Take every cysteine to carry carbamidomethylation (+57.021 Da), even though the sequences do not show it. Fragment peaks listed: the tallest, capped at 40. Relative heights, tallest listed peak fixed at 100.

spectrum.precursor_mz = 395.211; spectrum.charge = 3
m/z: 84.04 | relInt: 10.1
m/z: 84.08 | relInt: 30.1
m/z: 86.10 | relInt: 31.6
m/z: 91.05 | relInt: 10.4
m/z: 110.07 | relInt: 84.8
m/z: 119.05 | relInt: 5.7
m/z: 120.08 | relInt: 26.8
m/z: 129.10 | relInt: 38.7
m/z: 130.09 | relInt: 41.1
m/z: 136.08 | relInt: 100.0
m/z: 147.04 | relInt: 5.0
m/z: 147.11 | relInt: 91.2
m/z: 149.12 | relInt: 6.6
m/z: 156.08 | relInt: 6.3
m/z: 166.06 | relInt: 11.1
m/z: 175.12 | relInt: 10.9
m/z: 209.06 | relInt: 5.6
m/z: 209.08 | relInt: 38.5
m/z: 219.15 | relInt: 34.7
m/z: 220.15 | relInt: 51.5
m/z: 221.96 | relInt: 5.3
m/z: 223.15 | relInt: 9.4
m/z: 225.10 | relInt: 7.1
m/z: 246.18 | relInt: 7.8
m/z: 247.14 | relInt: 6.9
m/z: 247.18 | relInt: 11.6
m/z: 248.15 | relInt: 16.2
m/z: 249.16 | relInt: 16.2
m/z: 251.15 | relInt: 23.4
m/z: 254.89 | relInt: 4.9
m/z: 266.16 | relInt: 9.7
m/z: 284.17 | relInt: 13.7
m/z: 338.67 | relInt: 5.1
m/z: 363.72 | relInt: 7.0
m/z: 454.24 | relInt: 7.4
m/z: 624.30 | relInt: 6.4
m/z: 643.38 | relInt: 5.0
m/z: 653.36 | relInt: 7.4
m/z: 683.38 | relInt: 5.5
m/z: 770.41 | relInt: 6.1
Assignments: y1 (147.11); y2 (284.17); y6 (683.38); y7 (770.41); y8^2+ (454.24); y1-H2O (129.10); y1-NH3 (130.09); y2-H2O (266.16); a2 (249.16); internal LH-CO (223.15); internal HS (225.10); internal LH (251.15); imm(Q-NH3) (84.04); imm(K-NH3) (84.08); imm(L/I) (86.10); imm(H) (110.07); imm(Y) (136.08)
Candidate: YLHSTGQLHK (99%)
Formula: C53H82N16O15 | Monoisotopic mass: 1182.6146 Da | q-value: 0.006 | Taxon: Nitrospira moscoviensis | Neutral mass: 1182.611 Da | Order taken from the database: Y1-L2, T5-L8

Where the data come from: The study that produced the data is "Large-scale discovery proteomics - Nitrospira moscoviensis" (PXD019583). The sample was obtained from Nitrospira moscoviensis. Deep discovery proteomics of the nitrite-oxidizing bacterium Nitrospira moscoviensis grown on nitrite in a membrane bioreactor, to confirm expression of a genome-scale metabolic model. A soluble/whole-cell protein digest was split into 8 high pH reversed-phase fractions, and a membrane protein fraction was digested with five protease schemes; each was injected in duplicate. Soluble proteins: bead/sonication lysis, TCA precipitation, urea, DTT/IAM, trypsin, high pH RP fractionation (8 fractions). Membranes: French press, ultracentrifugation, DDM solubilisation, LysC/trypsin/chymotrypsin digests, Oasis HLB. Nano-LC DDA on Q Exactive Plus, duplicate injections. Conditions of this sample: run type: fraction series; strain: M-1; genome: NZ_CP011801.1; material: cells; medium: NOB mineral salts medium with nitrite; setting: membrane bioreactor, steady state; extract: soluble protein fraction, high pH reversed-phase fractionated; fraction: high pH fraction 4. The digest was prepared with trypsin.